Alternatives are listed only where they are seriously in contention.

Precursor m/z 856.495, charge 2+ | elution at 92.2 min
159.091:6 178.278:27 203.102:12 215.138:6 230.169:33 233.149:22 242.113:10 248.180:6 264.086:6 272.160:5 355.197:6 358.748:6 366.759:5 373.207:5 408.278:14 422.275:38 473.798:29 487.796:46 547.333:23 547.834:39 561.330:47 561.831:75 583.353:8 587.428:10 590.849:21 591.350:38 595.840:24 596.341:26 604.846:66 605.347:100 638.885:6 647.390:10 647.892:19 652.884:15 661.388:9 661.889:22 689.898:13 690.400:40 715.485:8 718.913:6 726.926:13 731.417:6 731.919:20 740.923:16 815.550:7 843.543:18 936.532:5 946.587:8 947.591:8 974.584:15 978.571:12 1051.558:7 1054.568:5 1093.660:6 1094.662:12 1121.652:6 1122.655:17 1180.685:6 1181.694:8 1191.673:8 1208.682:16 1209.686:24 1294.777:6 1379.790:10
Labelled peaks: 233.149 = y2+, 587.428 = b1+, 715.485 = b2+, 843.543 = b3+, 974.584 = b4+, 1121.652 = b5+, 561.330 = b5++, 1208.682 = b6+, 604.846 = b6++, 661.388 = b7++, 689.898 = b8++, 215.138 = y2-H2O+, 373.207 = y4-H2O+, 595.840 = b6-H2O++, 731.417 = b9-H2O++, 815.550 = a3+, 946.587 = a4+, 1093.660 = a5+, 1180.685 = a6+, 272.160 = int. IGT, 230.169 = intact tag, 596.341 = b6-H2O++ isotope, 947.591 = a4+ isotope, 1181.694 = a6+ isotope, 1209.686 = b6+ isotope
Peptide: [TMT6plex]-K[TMT6plex]QQMFSIGTTL
Estimated confidence: secure
Also possible: none found
Elemental formula: C71[13C]8H132N16[15N]2O21S; Calculated mass: 1710.9744 Da; Share of listed intensity explained: 35%; Backbone bonds with an ion: 9 of 10; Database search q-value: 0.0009; From protein: Complement component 4 binding protein alpha (LOC100855476, A0A8C0YYV5); Location: 327-337; Observed mass: 1710.975 Da; Cleavage: one end was not made by the enzyme; Stretches of unproven order: T10-L11

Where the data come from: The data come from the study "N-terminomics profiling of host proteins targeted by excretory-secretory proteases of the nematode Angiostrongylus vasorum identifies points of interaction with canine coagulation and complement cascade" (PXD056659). Organisms in this study: Canis lupus familiaris and Angiostrongylus vasorum. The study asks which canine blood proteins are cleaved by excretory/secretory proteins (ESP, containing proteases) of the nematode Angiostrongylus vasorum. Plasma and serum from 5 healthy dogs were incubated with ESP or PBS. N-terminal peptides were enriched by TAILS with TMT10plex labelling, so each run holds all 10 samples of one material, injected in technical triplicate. Experimental condition: material: plasma (citrate); health: healthy; tmt channels: Angiostrongylus vasorum ESP-treated and PBS control, 5 dogs each; extract: post-polymer N-terminal peptides (TAILS). The proteins had been digested by trypsin. For these measurements the instrument was Orbitrap Fusion Lumos and fragmentation was done by HCD.